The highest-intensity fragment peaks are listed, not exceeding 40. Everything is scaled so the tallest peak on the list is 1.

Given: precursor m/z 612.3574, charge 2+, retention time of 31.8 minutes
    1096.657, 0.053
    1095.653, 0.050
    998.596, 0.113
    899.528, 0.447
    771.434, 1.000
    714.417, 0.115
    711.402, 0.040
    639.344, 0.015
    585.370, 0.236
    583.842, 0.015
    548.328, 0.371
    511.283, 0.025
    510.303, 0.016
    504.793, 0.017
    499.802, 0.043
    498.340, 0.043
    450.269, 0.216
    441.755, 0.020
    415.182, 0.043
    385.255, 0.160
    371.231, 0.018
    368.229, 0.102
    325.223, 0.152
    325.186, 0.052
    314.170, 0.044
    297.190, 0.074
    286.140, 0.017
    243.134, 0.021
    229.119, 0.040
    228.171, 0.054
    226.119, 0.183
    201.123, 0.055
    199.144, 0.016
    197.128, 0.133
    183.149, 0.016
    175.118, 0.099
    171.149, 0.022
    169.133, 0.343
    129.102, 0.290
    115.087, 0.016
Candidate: GAPVKGESIPIR
Match confidence: high
Elemental formula: C54H94N16O16; Mass error: -2.6 ppm; Species: Homo sapiens; Precursor neutral mass: 1222.700 Da; Residues the ladder does not order: P10-I11
Matched peaks:
m/z 771.434: y7
m/z 899.528: y8
m/z 548.328: y10 2+
m/z 169.133: int. PV-CO
m/z 585.370: y5
m/z 450.269: y8 2+
m/z 226.119: b3
m/z 385.255: y3
m/z 325.223: int. PVK
m/z 197.128: int. PV
m/z 714.417: y6
m/z 998.596: y9
m/z 368.229: y3-NH3
m/z 175.118: y1
m/z 297.190: a4
m/z 201.123: int. SI
m/z 228.171: int. VK
m/z 1096.657: y10 isotope
m/z 325.186: b4
m/z 1095.653: y10
m/z 499.802: y9 2+
m/z 498.340: y4
m/z 511.283: int. PVKGE
m/z 441.755: y8-NH3 2+
m/z 510.303: b6
m/z 639.344: b7
m/z 583.842: y11 2+

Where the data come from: Taxon: Homo sapiens. Fragmentation was carried out by HCD.